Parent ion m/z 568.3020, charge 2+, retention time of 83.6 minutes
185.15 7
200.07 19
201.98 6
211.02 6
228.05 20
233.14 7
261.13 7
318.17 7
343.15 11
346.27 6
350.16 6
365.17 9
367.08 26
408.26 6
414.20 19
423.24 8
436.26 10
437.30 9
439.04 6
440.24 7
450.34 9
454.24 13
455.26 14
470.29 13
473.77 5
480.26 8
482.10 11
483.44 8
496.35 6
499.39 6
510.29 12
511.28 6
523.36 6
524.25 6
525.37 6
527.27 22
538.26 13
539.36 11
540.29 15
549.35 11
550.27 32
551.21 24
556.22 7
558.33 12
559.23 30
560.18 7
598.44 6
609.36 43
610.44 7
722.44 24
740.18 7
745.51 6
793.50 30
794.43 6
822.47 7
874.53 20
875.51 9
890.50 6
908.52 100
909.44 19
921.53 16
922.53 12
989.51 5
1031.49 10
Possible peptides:
#1 NLDAIADYLK (near certain, 99%)
Mods: none; Calculated mass: 1134.5921 Da; From protein: OmpA domain protein (MXAN_6246, Q1CYZ8); Position in protein: 447-456; Protein's organism: Myxococcus xanthus; Observed mass: 1134.589 Da; Order not shown by the fragments: N1-L2, Y8-L9
Ion assignments:
185.15 7 unassigned
200.07 19 a2
201.98 6 unassigned
211.02 6 b2-NH3
228.05 20 b2
233.14 7 unassigned
261.13 7 unassigned
318.17 7 unassigned
343.15 11 b3
346.27 6 unassigned
350.16 6 unassigned
365.17 9 unassigned
367.08 26 unassigned
408.26 6 unassigned
414.20 19 b4
423.24 8 y3
436.26 10 unassigned
437.30 9 unassigned
439.04 6 unassigned
440.24 7 unassigned
450.34 9 unassigned
454.24 13 unassigned
455.26 14 unassigned
470.29 13 unassigned
473.77 5 unassigned
480.26 8 unassigned
482.10 11 unassigned
483.44 8 unassigned
496.35 6 unassigned
499.39 6 unassigned
510.29 12 b5-NH3
511.28 6 unassigned
523.36 6 unassigned
524.25 6 unassigned
525.37 6 unassigned
527.27 22 b5
538.26 13 y4
539.36 11 unassigned
540.29 15 unassigned
549.35 11 unassigned
550.27 32 unassigned
551.21 24 unassigned
556.22 7 unassigned
558.33 12 unassigned
559.23 30 p-H2O²⁺
560.18 7 unassigned
598.44 6 b6
609.36 43 y5
610.44 7 y5 iso1
722.44 24 y6
740.18 7 unassigned
745.51 6 unassigned
793.50 30 y7
794.43 6 y7 iso1
822.47 7 unassigned
874.53 20 unassigned
875.51 9 unassigned
890.50 6 y8-H2O
908.52 100 y8
909.44 19 y8 iso1
921.53 16 unassigned
922.53 12 unassigned
989.51 5 b9
1031.49 10 unassigned

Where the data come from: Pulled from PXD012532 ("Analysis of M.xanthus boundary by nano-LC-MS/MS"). The biological source of the sample is Myxococcus xanthus DK 1622. The sample: strain: DK1622; material: colony cells from interaction zone; medium: CTT agar (1.5%); pairing: wild type with wild type (non-boundary); genotype: wild type. Digestion was done with trypsin. Instrument: LTQ Orbitrap Velos, CID. MS2 resolution: low (0.5 m/z tolerance).